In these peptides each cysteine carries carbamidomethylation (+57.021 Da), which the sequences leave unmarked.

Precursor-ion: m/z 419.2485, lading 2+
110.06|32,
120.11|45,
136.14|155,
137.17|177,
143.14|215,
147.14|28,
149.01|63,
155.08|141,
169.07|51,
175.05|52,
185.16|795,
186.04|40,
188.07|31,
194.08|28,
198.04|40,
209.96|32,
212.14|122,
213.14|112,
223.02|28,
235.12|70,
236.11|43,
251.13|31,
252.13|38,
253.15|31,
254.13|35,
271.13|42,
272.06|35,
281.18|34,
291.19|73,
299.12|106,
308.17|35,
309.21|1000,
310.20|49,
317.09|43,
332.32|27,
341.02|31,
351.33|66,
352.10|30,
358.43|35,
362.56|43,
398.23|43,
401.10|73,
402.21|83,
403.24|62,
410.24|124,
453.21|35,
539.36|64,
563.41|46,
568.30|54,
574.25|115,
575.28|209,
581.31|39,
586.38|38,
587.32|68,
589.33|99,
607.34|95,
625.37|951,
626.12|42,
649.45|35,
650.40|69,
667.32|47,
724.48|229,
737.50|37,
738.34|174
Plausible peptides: {"LVGGTTPGK(+8)": "secure"}
Chemical formula: C30[13C]6H64N8[15N]2O12; Backbone bonds with an ion: 6 of 8; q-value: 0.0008; Protein: Succinate--CoA ligase [ADP/GDP-forming] subunit alpha, mitochondrial (SUCLG1, P53597); Position in protein: 82-90; Observed mass: 836.482 Da; Stretches of unproven order: G4-T6
Peak identities:
137.17 → y1-H2O
155.08 → y1
185.16 → a2
212.14 → y2
213.14 → b2
252.13 → b3-H2O
291.19 → y3-H2O
309.21 → y3
568.30 → y6
607.34 → y7-H2O
625.37 → y7
724.48 → y8

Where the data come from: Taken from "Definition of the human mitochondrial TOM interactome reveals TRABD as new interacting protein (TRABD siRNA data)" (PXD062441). Material from Homo sapiens was analysed. Recorded for this sample: strain: HEK293 Flp-In T-REx; material: whole cell lysate; medium: SILAC DMEM high glucose with 10% dialyzed FBS; time: 72 h after siRNA transfection; silac mix: TRABD siRNA versus non-targeting siRNA. The proteins were cleaved with trypsin. The peptide ions were fragmented by HCD; the mass spectrometer was Orbitrap Ascend. MS2 resolution: low (0.5 m/z tolerance).